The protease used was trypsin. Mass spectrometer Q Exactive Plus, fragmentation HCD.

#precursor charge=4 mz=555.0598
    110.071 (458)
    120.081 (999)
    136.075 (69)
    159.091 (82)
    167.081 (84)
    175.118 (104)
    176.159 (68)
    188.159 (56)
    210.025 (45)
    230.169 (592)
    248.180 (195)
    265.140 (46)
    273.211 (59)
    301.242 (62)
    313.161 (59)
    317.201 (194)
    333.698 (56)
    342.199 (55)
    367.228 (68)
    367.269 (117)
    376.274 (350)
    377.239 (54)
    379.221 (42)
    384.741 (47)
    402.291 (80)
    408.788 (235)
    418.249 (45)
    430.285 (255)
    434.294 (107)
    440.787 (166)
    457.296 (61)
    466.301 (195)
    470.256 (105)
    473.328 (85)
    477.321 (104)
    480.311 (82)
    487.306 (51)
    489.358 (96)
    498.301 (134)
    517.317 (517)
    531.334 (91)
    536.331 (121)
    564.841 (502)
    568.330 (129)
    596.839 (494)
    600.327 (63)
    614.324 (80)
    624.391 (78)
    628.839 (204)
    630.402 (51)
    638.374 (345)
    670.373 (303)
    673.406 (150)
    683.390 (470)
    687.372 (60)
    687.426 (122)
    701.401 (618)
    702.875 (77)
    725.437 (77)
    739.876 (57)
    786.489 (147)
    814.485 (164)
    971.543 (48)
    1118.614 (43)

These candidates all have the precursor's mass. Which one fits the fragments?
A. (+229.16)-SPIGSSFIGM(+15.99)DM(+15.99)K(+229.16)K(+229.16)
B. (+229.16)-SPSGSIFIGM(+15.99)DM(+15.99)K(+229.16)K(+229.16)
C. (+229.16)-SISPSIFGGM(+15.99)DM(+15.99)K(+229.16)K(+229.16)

Answer: C
Matching b and y ions: 6 for A, 6 for B and 11 for C.

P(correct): 0.99
Ion assignments: 120.081 [immonium F]; 701.401 [b5]; 230.169 [intact tag]; 517.317 [b3]; 596.839 [y7-CH4SO++]; 683.390 [b5-H2O]; 376.274 [y1]; 430.285 [b2]; 408.788 [y3-CH4SO++]; 628.839 [y7++]; 466.301 [y4-CH4SO++]; 317.201 [b1]; 440.787 [y3++]; 814.485 [b6]; 673.406 [a5]; 786.489 [a6]; 498.301 [y4++]; 568.330 [y6-CH4SO++]; 367.269 [y2++]; 402.291 [a2]; 600.327 [y6++]